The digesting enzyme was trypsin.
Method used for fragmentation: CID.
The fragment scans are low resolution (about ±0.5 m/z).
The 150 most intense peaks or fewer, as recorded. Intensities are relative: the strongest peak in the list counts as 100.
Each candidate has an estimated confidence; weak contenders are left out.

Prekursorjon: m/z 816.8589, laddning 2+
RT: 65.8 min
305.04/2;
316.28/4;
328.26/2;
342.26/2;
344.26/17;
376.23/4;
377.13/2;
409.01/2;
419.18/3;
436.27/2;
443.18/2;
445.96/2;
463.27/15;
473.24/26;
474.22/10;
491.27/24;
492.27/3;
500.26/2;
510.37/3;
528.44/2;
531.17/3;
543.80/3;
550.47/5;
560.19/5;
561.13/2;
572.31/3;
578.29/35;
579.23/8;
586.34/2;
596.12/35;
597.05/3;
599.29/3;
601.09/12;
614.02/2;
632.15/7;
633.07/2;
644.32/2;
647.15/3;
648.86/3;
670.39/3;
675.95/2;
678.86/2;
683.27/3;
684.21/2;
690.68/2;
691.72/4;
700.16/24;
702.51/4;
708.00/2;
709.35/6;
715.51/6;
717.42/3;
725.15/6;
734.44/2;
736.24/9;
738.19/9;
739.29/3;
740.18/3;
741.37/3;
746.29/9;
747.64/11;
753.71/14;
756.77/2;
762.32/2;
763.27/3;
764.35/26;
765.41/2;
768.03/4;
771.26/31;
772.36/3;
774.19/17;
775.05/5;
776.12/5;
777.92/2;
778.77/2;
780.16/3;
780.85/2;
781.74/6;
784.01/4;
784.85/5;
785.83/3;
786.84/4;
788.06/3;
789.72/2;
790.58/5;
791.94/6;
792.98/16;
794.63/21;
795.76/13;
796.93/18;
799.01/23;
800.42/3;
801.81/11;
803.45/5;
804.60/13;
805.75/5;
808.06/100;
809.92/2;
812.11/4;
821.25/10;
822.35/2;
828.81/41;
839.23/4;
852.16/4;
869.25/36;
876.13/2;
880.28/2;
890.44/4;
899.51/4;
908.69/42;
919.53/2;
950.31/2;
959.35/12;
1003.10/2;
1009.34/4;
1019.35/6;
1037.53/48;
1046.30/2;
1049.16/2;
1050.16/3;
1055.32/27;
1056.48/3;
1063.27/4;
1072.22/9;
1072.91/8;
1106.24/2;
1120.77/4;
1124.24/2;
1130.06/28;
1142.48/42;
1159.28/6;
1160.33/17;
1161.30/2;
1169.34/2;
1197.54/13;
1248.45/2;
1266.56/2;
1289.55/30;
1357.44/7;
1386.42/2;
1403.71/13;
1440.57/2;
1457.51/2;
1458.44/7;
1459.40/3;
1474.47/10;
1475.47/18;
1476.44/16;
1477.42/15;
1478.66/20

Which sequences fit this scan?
{"(tmt)-NFSWGSEC(cam)C(cam)TR": "99%"}

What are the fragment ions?
808.06 is p-18^2, 1037.53 is b7, 908.69 is b6, 1142.48 is y9, 869.25 is y7, 578.29 is b3, 596.12 is y4, 1289.55 is y10, 1055.32 is y8, 764.35 is b4, 473.24 is b2-18, 491.27 is b2, 344.26 is b1, 463.27 is a2, 1197.54 is b8, 821.25 is b5, 736.24 is a4, 746.29 is b4-18, 1458.44 is b10, 1357.44 is b9, 803.45 is b5-18, 316.28 is a1, 890.44 is b6-18, 597.05 is y4 iso1, 492.27 is b2 iso1, 1056.48 is y8 iso1, 419.18 is y3-17, 1459.40 is b10 iso1, 436.27 is y3, 822.35 is b5 iso1, 765.41 is b4 iso1